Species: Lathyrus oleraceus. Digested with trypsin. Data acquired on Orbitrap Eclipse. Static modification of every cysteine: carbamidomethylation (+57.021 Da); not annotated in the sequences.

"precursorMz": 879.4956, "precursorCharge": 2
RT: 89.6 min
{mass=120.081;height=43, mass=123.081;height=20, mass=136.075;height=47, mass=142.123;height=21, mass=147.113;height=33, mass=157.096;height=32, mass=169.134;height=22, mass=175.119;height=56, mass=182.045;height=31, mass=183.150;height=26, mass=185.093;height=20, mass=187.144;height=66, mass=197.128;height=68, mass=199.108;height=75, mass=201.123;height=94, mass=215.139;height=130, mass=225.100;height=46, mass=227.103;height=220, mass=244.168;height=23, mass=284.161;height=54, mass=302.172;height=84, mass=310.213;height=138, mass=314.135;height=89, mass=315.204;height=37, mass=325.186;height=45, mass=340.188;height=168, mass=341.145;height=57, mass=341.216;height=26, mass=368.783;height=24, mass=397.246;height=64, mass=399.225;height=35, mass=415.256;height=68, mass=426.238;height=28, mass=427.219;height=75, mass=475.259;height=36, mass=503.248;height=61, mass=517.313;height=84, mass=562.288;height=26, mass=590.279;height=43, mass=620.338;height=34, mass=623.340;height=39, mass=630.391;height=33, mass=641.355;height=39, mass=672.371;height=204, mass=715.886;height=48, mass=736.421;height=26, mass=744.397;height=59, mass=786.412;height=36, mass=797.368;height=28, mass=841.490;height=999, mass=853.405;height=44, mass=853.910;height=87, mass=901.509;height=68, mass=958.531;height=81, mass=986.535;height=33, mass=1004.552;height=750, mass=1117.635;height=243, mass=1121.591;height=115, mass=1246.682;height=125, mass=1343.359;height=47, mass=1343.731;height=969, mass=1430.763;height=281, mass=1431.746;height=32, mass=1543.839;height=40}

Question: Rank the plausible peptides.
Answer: {"LTISPEIYPNLGTAIR": "99%"}

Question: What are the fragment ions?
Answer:
136.075	Imm-Y
157.096	int. SP-CO
175.119	y1
185.093	int. SP
187.144	a2
197.128	b2-H2O
199.108	int. PE-CO
201.123	int. IS
215.139	b2
227.103	int. PE
284.161	int. TIS-H2O
302.172	int. TIS
310.213	b3-H2O
314.135	int. SPE
325.186	int. PNL
340.188	int. PEI
397.246	b4-H2O
399.225	int. TISP
415.256	b4
427.219	int. ISPE
503.248	int. PEIY
517.313	y5
623.340	b6-H2O
630.391	y6
641.355	b6
672.371	y12^2+
715.886	y13^2+
736.421	b7-H2O
841.490	y8
986.535	y9-H2O
1004.552	y9
1117.635	y10
1246.682	y11
1343.731	y12
1430.763	y13
1543.839	y14

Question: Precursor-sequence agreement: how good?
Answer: The computed m/z is 879.4934; the error is therefore +2.5 ppm.